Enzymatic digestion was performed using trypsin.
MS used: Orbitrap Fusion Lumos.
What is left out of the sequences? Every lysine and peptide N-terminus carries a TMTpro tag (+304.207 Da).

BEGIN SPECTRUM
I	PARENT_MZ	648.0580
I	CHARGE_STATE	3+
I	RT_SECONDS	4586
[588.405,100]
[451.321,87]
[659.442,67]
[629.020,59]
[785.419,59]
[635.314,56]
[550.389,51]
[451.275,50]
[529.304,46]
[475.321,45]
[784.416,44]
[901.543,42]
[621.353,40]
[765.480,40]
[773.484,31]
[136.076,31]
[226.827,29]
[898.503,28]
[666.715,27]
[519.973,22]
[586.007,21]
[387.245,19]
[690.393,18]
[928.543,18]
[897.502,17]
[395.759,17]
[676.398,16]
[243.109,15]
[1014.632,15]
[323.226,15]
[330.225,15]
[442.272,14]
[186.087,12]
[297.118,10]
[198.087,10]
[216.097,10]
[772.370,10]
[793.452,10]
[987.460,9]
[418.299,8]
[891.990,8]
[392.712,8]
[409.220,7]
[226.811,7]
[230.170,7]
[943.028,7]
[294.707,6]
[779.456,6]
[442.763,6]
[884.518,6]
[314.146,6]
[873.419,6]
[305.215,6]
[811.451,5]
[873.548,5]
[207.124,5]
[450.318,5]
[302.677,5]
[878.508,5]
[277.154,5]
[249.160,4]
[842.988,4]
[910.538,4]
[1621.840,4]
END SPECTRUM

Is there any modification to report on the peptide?
No, none to report.

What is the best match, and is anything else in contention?
GLLANQLYSQVK [secure, 99%]

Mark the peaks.
451.321	y1
550.389	y2
765.480	y4
928.543	y5
475.321	b2
588.405	b3
659.442	b4
773.484	b5
901.543	b6
1014.632	b7
910.538	y5-H2O
884.518	b6-NH3
873.548	a6
314.146	internal ANQ
136.076	immonium Y
305.215	tag ion

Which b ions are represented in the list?
b2, b3, b4, b5, b6 and b7.

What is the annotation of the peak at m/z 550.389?
m/z 550.389 is assigned as y2, that is, the last 2 residues (VK), charge 1+.